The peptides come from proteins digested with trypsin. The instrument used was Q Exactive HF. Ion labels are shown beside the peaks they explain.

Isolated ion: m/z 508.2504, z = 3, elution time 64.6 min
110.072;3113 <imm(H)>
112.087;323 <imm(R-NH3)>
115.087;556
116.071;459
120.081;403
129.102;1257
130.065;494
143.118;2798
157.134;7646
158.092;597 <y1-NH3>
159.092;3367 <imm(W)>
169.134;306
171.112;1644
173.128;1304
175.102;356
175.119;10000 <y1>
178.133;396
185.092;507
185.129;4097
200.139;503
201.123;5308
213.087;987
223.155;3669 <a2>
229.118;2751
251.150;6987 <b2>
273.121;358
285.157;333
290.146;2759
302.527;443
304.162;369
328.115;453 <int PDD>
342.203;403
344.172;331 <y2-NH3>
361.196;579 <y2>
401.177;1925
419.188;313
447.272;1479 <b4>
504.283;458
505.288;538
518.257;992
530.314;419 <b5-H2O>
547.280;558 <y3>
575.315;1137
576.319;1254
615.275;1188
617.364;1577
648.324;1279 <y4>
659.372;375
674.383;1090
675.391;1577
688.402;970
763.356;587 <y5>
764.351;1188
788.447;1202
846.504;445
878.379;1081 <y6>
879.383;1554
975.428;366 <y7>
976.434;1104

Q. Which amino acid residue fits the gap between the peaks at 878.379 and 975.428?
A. The observed gap, 97.049, agrees with the residue mass of proline (P), 97.053.

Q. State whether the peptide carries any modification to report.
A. No reportable modification.

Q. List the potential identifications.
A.
- HLPVTPDDTWWR - probable

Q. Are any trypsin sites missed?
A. No missed sites.

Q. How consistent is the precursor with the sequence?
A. The deviation from the calculated m/z of 508.2528 is -4.7 ppm.

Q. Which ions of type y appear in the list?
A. y1, y2, y3, y4, y5, y6 and y7.

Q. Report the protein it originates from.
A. NH(3)-dependent NAD(+) synthetase (nadE, A0AAJ6APX8, Microbacterium maritypicum), residues 261 to 272.